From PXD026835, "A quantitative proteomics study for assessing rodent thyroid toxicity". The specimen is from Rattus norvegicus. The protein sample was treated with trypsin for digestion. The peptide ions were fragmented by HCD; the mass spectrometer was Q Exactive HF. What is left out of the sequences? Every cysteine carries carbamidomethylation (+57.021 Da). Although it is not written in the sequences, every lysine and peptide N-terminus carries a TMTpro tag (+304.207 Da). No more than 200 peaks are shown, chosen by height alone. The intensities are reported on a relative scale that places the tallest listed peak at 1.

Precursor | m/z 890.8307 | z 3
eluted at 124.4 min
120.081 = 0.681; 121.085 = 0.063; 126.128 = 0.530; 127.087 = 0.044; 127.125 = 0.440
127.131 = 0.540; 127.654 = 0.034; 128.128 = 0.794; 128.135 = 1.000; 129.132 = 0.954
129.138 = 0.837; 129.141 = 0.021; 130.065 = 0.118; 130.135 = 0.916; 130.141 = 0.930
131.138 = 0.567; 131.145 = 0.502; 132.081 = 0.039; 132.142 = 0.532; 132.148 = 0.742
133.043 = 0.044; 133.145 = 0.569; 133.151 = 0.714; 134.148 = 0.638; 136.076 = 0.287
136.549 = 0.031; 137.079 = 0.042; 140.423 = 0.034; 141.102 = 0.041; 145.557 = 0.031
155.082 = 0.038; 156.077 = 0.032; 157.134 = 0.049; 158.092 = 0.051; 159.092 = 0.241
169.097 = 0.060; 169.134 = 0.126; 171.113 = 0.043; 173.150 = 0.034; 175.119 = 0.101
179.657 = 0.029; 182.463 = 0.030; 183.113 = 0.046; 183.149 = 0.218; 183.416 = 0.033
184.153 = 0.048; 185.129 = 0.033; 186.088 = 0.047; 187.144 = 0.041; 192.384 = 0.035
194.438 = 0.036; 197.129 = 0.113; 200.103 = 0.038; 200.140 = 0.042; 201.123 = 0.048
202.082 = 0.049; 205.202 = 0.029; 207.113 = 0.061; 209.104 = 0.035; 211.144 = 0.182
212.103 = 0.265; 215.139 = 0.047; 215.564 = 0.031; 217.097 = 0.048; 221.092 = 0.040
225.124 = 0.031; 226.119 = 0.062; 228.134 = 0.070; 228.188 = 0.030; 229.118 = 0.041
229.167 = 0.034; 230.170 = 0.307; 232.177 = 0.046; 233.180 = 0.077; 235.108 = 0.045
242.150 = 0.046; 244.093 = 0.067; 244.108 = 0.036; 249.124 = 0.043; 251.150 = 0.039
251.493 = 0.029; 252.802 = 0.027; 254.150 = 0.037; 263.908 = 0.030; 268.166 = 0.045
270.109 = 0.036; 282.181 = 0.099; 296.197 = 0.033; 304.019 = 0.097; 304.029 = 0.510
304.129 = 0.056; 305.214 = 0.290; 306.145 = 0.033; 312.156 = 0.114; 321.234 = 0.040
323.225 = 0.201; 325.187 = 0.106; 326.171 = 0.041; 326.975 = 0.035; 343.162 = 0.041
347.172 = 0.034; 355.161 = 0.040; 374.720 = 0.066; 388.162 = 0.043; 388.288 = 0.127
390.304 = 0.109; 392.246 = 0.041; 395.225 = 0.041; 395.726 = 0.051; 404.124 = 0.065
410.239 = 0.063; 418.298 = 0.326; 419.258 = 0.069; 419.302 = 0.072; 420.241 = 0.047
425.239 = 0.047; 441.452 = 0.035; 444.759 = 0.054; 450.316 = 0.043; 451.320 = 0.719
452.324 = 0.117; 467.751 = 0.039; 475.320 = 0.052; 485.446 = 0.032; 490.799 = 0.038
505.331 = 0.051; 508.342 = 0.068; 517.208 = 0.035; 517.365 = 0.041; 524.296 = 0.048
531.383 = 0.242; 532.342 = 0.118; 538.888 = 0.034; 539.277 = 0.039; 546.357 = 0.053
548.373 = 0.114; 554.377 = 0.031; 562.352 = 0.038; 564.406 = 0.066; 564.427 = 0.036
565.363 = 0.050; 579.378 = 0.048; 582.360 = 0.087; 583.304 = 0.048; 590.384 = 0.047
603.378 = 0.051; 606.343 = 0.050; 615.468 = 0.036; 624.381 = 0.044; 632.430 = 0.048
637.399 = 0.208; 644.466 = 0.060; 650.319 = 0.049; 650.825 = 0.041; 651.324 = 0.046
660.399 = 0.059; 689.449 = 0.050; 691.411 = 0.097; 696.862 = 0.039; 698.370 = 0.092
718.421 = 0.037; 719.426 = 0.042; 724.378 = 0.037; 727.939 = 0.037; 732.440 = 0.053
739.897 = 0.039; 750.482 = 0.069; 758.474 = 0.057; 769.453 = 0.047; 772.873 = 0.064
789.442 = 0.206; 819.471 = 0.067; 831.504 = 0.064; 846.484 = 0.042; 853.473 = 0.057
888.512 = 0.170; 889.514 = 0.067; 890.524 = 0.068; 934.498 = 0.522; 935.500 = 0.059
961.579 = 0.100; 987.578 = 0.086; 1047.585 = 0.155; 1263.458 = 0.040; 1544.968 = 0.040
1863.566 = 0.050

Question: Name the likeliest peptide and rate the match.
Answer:
  LLCGADLLESFSVPNLWK (prob. 99%)

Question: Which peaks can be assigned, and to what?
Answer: F immonium 120.08, F immonium 13C 121.09, reporter ion 126.13, reporter ion 127.13, reporter ion 127.13, reporter ion 128.13, reporter ion 128.14, reporter ion 129.13, reporter ion 129.14, reporter ion 129.14, reporter ion 130.14, reporter ion 130.14, reporter ion 131.14, reporter ion 131.15, reporter ion 132.14, reporter ion 132.15, C(cam) immonium 133.04, reporter ion 133.15, reporter ion 133.15, reporter ion 134.15, W immonium 159.09, int(GAD) 244.09, cleaved tag 305.21, int(PNL) 325.19, a1 390.30, int(CGAD) 404.12, b1 418.30, b1 13C 419.30, y1 451.32, y1 13C 452.32, b2 531.38, y2 637.40, b3 691.41, y3 750.48, b5 819.47, b6 934.50, b6 13C 935.50, y5 961.58, b7 1047.59

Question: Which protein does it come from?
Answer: Nicotinamide-nucleotide adenylyltransferase (Nmnat1, A0A8I6ANE3), residues 212 to 229.

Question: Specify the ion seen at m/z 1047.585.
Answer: Peak at m/z 1047.585, assigned b7: the first 7 residues (LLCGADL), charge 1+.

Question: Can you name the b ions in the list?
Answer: b1, b2, b3, b5, b6 and b7.

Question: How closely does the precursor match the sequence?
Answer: m/z calculated: 890.8322. Resulting error: -1.7 ppm.